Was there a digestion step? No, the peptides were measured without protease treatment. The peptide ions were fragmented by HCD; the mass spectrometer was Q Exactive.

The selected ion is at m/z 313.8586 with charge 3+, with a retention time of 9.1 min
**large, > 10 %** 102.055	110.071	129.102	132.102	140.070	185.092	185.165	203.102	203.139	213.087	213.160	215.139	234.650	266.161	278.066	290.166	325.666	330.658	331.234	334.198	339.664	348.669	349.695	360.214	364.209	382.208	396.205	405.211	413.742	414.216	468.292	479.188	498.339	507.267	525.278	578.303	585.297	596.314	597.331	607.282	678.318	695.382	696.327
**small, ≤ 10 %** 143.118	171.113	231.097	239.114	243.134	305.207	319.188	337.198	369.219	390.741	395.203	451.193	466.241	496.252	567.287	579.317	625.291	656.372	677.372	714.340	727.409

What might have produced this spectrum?
IVAKHTSAL - 0.99

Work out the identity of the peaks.
132.102: y1, 203.139: y2, 656.372: y6, 727.409: y7, 364.209: y7++, 413.742: y8++, 213.160: b2, 369.219: b7++, 360.214: b7-H2O++, 185.165: a2, 337.198: internal AKH, 110.071: H immonium

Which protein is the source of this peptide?
Talin-1 (TLN1, Q9Y490), residues 1497 to 1505 (not unique: other genes encoding it, 1).

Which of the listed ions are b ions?
b2 and b7.